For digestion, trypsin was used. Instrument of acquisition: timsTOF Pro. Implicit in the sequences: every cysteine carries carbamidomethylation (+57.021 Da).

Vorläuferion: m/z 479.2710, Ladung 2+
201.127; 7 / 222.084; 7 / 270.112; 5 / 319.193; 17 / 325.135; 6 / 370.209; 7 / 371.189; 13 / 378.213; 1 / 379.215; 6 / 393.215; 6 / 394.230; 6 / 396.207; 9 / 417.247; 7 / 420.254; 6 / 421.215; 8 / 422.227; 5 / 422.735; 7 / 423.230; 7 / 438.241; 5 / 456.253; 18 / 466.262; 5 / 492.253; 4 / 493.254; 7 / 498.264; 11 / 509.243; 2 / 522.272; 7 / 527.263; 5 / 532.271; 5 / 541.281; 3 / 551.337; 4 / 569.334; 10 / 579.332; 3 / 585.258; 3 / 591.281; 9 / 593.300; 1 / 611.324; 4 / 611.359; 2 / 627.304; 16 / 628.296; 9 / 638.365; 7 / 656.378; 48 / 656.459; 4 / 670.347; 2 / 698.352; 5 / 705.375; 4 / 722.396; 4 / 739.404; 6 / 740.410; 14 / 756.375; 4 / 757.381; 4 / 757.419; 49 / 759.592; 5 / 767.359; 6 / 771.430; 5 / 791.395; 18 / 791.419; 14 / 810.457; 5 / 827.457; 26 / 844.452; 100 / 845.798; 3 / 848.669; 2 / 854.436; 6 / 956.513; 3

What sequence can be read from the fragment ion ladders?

The precursor ion (m/z 479.2710, charge 2+) has a neutral mass of 956.527 Da.

The y ladder begins at 19.018 (water plus a proton) and is read from the C-terminus:
y ion 319.193: +300.175 = a stretch of undetermined residues
y ion 456.253: +137.060 = H
y ion 569.334: +113.081 = L/I
y ion 656.378: +87.044 = S
y ion 757.419: +101.041 = T
y ion 844.452: +87.033 = S
Difference between MH+ and the last y ion: 113.08 = L/I

Sequence with mass gaps: LSTSLH(300.175 Da). Read L as L or I.

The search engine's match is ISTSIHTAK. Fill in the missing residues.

- TAK: calculated 300.180, observed 300.175
Calculated mass 956.529 Da; observed 956.527 Da.

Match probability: 0.99
Ions assigned: 201.127 = b2 | 319.193 = y3 | 370.209 = y7-18^2+ | 371.189 = b4-18 | 379.215 = y7^2+ | 422.735 = y8^2+ | 438.241 = y4-18 | 456.253 = y4 | 551.337 = y5-18 | 569.334 = y5 | 638.365 = y6-18 | 656.378 = y6 | 722.396 = b7-18 | 739.404 = y7-18 | 757.419 = y7 | 844.452 = y8